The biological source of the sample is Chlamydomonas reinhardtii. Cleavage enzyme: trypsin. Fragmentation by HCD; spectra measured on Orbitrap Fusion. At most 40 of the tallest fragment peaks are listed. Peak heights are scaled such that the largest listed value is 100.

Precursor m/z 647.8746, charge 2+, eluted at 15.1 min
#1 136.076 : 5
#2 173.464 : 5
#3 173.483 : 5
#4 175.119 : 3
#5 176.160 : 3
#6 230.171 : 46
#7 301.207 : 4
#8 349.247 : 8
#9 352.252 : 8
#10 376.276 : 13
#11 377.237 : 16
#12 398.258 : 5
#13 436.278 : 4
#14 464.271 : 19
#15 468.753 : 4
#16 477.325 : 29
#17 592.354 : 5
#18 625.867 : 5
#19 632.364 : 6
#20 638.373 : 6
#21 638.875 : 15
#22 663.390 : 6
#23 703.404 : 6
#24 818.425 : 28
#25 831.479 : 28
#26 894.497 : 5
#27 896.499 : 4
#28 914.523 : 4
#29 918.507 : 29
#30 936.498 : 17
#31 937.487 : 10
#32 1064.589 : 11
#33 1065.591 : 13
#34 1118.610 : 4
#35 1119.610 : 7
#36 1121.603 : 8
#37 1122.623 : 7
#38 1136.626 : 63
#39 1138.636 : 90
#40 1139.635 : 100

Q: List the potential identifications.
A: [TMT6plex]-FSPAADTK[TMT6plex]
Confidence in the match: high, 99%
Other candidates: none found

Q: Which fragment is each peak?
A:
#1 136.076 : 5 n/a
#2 173.464 : 5 n/a
#3 173.483 : 5 n/a
#4 175.119 : 3 n/a
#5 176.160 : 3 n/a
#6 230.171 : 46 intact tag
#7 301.207 : 4 n/a
#8 349.247 : 8 a1
#9 352.252 : 8 n/a
#10 376.276 : 13 y1
#11 377.237 : 16 b1
#12 398.258 : 5 n/a
#13 436.278 : 4 a2
#14 464.271 : 19 b2
#15 468.753 : 4 n/a
#16 477.325 : 29 y2
#17 592.354 : 5 y3
#18 625.867 : 5 n/a
#19 632.364 : 6 b4
#20 638.373 : 6 n/a
#21 638.875 : 15 prec-18^2+
#22 663.390 : 6 y4
#23 703.404 : 6 b5
#24 818.425 : 28 b6
#25 831.479 : 28 y6
#26 894.497 : 5 n/a
#27 896.499 : 4 n/a
#28 914.523 : 4 n/a
#29 918.507 : 29 y7
#30 936.498 : 17 n/a
#31 937.487 : 10 n/a
#32 1064.589 : 11 n/a
#33 1065.591 : 13 n/a
#34 1118.610 : 4 n/a
#35 1119.610 : 7 n/a
#36 1121.603 : 8 n/a
#37 1122.623 : 7 n/a
#38 1136.626 : 63 n/a
#39 1138.636 : 90 n/a
#40 1139.635 : 100 n/a

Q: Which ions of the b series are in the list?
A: b1, b2, b4, b5 and b6.

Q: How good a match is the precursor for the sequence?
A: Using the theoretical m/z of 647.8740, one obtains an error of +0.9 ppm.

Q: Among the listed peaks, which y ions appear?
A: y1, y2, y3, y4, y6 and y7.

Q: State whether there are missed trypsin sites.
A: Zero.